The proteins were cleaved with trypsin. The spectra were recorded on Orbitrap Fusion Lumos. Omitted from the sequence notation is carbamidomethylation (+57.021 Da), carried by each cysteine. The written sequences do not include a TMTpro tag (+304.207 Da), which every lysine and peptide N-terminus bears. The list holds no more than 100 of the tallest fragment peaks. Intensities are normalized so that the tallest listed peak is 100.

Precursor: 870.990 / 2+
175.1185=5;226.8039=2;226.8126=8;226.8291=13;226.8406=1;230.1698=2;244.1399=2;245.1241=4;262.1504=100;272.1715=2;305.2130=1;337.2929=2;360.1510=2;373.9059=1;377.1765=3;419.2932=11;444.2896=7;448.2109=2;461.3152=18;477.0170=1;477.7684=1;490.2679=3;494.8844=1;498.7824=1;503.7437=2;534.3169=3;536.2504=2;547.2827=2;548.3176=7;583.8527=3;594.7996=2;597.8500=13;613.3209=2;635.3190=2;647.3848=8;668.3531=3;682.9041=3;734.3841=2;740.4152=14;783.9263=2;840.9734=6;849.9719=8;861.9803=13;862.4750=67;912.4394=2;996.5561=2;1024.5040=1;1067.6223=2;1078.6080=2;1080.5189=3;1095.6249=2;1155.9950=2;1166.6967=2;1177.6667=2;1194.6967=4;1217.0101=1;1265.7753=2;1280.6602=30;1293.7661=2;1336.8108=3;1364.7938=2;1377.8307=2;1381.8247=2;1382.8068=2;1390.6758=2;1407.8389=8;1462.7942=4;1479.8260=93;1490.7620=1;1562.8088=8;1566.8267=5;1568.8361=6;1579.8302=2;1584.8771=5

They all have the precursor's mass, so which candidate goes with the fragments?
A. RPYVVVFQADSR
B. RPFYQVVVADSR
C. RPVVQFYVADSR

RPFYQVVVADSR, candidate B.

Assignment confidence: very strong, 99%
What each peak is:
175.1185,y1
244.1399,y2-H2O
245.1241,y2-NH3
262.1504,y2
305.2130,tag ion
360.1510,y3-NH3
377.1765,y3
448.2109,y4
461.3152,b1
490.2679,int(YQVV)
536.2504,int(PFYQ)
547.2827,y5
548.3176,b6++
597.8500,b7++
635.3190,int(PFYQV)
647.3848,b8++
682.9041,b9++
734.3841,int(PFYQVV)
740.4152,b10++
783.9263,b11++
861.9803,precursor-H2O++
862.4750,precursor-NH3++
996.5561,b5
1078.6080,b6-NH3
1095.6249,b6
1166.6967,a7
1177.6667,b7-NH3
1194.6967,b7
1280.6602,y11
1293.7661,b8
1336.8108,a9
1364.7938,b9
1462.7942,b10-NH3
1479.8260,b10